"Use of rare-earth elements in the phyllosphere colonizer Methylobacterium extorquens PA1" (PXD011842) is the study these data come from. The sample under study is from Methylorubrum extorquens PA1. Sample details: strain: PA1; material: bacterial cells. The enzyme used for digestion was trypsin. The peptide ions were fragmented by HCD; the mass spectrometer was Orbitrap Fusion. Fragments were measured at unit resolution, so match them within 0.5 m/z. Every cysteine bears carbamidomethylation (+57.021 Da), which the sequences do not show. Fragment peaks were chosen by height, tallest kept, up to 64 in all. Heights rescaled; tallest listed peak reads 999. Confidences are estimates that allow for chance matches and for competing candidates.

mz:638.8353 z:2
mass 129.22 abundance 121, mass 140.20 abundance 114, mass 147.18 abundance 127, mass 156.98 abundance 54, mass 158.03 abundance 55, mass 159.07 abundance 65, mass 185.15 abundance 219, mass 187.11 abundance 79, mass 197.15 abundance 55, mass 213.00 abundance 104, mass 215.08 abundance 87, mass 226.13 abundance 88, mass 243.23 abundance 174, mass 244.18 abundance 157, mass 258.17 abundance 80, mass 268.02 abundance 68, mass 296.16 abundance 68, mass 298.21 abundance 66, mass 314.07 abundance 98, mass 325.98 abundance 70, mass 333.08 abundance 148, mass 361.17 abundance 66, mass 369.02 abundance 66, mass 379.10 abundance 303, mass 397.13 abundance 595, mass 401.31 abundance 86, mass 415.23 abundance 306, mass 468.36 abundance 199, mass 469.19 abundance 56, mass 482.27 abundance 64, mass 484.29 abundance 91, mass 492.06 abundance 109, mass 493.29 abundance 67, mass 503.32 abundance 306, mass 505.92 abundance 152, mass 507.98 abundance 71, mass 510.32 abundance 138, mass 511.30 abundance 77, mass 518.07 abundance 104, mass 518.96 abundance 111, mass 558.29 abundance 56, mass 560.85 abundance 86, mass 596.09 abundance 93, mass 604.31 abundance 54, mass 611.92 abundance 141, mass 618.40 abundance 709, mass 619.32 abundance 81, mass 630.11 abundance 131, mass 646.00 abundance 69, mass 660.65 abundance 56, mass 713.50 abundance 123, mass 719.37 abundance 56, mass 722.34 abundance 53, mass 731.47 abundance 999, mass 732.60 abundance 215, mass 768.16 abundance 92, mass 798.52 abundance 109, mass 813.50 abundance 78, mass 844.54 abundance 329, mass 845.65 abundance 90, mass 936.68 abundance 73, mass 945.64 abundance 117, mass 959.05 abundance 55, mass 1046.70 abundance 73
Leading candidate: ETTTIIDGLGEK - very strong
Mods: none
Molecular formula: C54H93N13O22
Error: +0.2 ppm
Intensity explained: 43%
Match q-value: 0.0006
Annotated peaks: 147.18 y1 | 503.32 y5 | 618.40 y6 | 731.47 y7 | 844.54 y8 | 945.64 y9 | 1046.70 y10 | 129.22 y1-H2O | 258.17 y2-H2O | 713.50 y7-H2O | 415.23 b4-H2O | 813.50 b8-H2O | 630.11 parent-H2O²⁺ | 619.32 y6 isotope | 732.60 y7 isotope | 845.65 y8 isotope